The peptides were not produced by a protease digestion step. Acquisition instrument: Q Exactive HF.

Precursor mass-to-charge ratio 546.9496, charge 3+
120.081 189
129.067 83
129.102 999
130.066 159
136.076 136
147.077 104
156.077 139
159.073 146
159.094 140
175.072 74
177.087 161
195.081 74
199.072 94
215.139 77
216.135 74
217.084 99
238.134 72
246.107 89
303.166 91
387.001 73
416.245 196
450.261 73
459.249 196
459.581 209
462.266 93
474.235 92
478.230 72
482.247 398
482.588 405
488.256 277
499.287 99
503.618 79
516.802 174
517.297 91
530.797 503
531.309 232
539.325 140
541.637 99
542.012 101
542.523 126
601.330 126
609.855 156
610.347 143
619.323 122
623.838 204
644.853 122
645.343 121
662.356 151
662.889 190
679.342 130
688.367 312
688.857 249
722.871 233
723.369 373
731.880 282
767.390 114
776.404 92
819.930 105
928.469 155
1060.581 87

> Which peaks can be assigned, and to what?
177.087 y2 | 776.404 y13++ | 175.072 b2 | 303.166 b3 | 416.245 b4 | 517.297 b5 | 462.266 b8++ | 1060.581 b9 | 530.797 b9++ | 623.838 b10++ | 688.367 b11++ | 731.880 b12++ | 767.390 b13++ | 159.073 y2-H2O | 246.107 y3-H2O | 499.287 b5-H2O | 679.342 b11-H2O++ | 722.871 b12-H2O++ | 723.369 b12-NH3++ | 147.077 a2 | 819.930 parent++ | 159.094 immonium W

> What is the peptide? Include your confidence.
SSKITHRIHWESAS - firm, 99%